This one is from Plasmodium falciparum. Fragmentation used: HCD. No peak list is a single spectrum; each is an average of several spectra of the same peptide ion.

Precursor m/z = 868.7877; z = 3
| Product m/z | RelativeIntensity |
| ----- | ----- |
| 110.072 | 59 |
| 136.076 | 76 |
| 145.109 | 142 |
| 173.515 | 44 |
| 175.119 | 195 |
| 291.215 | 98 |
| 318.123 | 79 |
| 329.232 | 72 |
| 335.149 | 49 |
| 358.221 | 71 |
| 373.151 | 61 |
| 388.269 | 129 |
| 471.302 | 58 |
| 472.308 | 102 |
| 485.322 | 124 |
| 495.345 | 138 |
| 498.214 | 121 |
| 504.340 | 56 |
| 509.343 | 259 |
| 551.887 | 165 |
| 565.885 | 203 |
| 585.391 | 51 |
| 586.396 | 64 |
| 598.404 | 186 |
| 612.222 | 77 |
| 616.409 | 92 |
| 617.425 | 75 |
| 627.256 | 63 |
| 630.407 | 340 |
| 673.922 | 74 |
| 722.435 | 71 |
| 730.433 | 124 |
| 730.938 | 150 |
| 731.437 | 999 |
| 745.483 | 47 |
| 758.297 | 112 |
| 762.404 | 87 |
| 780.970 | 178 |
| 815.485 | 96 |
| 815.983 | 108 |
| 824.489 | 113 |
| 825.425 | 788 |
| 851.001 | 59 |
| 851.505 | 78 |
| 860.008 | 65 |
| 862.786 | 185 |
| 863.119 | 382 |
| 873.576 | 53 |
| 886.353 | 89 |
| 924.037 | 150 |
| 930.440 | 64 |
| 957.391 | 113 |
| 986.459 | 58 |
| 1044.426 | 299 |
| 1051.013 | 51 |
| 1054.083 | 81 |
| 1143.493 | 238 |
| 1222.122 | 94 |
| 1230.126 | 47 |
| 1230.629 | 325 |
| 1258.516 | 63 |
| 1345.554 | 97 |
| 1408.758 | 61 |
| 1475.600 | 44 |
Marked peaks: 175.119 y1 +R; 335.149 y2 +C[Carbamidomethyl]; 498.214 y3 +Y; 627.256 y4 +E; 758.297 y5 +M; 886.353 y6 +Q; 957.391 y7 +A; 1044.426 y8 +S; 1143.493 y9 +V; 1258.516 y10 +D; 1345.554 y11 +S; 930.440 y14^2 +K[iTRAQ4plex]LE; 1051.013 y16^2 +IQ; 504.340 b2 +[iTRAQ4plex]-SK[iTRAQ4plex]; 617.425 b3 +I; 745.483 b4 +Q; 509.343 b5^2 +K[iTRAQ4plex]; 565.885 b6^2 +L; 630.407 b7^2 +E; 673.922 b8^2 +S; 731.437 b9^2 +D; 780.970 b10^2 +V; 824.489 b11^2 +S; 860.008 b12^2 +A; 924.037 b13^2 +Q; 1054.083 b15^2 +ME; 318.123 y2-17; 722.435 b9-18^2; 815.485 b11-18^2; 851.001 b12-18^2; 862.786 precursor-18^3; 863.119 precursor-17^3; 136.076 immonium Y; 145.109 cleaved tag; 815.983 b11-18^2 iso1; 851.505 b12-18^2 iso1
Likeliest peptide: [iTRAQ4plex]-SK[iTRAQ4plex]IQK[iTRAQ4plex]LESDVSAQMEYC[Carbamidomethyl]R, probability 99%
Elemental formula: C102[13C]9H186N29[15N]3O35S2 | Calculated monoisotopic mass: 2603.3413 Da | Explained intensity: 62% | Bond coverage: 16 of 17 | Stretches of unproven order: S1-K2